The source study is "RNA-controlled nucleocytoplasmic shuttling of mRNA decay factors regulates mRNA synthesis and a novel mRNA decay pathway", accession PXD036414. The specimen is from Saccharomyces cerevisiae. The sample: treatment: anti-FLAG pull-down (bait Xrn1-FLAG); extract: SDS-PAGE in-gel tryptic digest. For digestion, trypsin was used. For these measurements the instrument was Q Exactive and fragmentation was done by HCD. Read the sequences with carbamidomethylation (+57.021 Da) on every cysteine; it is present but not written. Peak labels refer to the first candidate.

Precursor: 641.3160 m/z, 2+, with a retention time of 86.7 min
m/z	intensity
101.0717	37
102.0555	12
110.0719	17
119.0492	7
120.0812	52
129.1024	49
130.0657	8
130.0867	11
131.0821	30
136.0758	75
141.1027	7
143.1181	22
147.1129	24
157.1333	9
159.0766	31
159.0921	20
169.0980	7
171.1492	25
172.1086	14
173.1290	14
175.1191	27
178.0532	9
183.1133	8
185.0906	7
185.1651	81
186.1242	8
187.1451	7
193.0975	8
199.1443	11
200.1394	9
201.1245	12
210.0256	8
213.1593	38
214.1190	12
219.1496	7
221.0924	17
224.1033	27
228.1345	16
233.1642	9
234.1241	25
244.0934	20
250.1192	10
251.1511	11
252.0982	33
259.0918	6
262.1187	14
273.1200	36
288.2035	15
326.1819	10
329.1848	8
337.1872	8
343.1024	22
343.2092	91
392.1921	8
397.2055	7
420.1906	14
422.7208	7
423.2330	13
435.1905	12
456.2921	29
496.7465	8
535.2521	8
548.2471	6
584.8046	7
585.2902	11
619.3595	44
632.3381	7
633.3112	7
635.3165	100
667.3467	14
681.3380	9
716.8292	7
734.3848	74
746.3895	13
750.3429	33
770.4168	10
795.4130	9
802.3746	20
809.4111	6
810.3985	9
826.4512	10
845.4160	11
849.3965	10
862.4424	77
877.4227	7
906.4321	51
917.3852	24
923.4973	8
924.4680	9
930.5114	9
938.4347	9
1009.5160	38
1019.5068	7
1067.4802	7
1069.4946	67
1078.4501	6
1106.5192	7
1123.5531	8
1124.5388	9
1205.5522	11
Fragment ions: y3 (343.21), y7 (862.44), imm(Y) (136.08), y6 (734.38), imm(F) (120.08), y5 (619.36), y8 (1009.52), imm(Q) (101.07), b3 (273.12), b2 (159.08), a2 (131.08), y4 (456.29), y1 (175.12), b4 (420.19), y7-17 (845.42), y3-17 (326.18), y9 (1123.55), a4 (392.19), y8-17(2+) (496.75), y7-18(2+) (422.72), y9-17 (1106.52), b5 (548.25)
First choice: SANFQDYLPAR
Reliability: 0.99
Other candidates: -
Theoretical neutral mass: 1280.6149 Da; Error: +1.9 ppm; Intensity explained: 36%; Cleavages seen: 8 of 10; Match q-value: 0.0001; Protein: Origin recognition complex subunit 1 (ORC1, P54784); Position in protein: 442-452; Protein's organism: Saccharomyces cerevisiae; Precursor neutral mass: 1280.617 Da